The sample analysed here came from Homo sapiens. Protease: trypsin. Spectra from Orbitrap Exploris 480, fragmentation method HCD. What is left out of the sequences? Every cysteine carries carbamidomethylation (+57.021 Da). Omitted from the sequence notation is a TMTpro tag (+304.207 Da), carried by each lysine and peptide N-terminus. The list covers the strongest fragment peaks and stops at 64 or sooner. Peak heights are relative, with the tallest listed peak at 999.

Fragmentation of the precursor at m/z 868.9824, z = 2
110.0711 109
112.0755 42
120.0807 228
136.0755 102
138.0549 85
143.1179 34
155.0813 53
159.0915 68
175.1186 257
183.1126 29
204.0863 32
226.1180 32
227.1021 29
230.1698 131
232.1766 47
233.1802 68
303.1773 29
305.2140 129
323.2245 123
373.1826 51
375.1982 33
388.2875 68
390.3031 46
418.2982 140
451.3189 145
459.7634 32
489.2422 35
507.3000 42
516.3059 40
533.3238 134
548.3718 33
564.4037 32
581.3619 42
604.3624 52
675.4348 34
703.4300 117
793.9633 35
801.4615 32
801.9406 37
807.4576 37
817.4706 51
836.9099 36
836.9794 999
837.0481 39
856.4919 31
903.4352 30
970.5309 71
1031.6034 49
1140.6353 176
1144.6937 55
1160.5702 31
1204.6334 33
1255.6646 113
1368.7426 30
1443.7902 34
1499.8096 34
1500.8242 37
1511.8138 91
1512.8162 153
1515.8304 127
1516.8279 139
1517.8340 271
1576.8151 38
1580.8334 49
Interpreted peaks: y1 = 175.1186, tag ion = 305.2140, y3 = 375.1982, a1 = 390.3031, b1 = 418.2982, b2 = 533.3238, b3 = 604.3624, a4 = 675.4348, b4 = 703.4300, b5 = 817.4706, parent-CH4SO 2+ = 836.9794, y8-CH4SO = 856.4919, y9-CH4SO = 970.5309, b7 = 1031.6034, y11-CH4SO = 1140.6353, b8 = 1144.6937, y11 = 1204.6334, y12-CH4SO = 1255.6646
Potential peptides:
1. LDAVNTLLAM[Oxidation]AER - 0.99
Mods: oxidation on M10 | Monoisotopic mass: 1735.9463 Da | Precursor error: +2.3 ppm | From protein: Myoferlin (MYOF, Q9NZM1) | Location: 654-666 | Taxon: Homo sapiens | Observed mass: 1735.950 Da